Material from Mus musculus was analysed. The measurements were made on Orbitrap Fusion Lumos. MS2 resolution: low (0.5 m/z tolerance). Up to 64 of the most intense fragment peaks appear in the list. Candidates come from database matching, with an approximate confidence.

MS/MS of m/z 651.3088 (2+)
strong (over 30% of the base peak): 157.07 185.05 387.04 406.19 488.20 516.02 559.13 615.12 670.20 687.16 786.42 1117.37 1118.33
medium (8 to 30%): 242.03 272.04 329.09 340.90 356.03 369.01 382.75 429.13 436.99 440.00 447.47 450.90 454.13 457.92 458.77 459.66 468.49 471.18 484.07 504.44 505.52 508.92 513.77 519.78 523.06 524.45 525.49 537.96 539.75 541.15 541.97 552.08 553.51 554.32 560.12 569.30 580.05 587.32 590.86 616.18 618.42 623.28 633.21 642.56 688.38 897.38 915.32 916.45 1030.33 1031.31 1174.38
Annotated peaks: y9^2 516.02 | y10^2 559.13 | b5 488.20 | b4 387.04 | b2 185.05 | a2 157.07 | y10 1117.37 | y10 13C 1118.33 | y8 915.32 | b3 272.04 | y9 1030.33 | y4 541.15 | y9 13C 1031.31 | b4-H2O 369.01 | y8 13C 916.45
Ranking:
#1 ALSDTSVSAKS[Phospho]R (more likely than not)
#2 ALSDTSVS[Phospho]AKSR (less likely)
Same sequence; the site is what is uncertain.
Precursor neutral mass: 1300.603 Da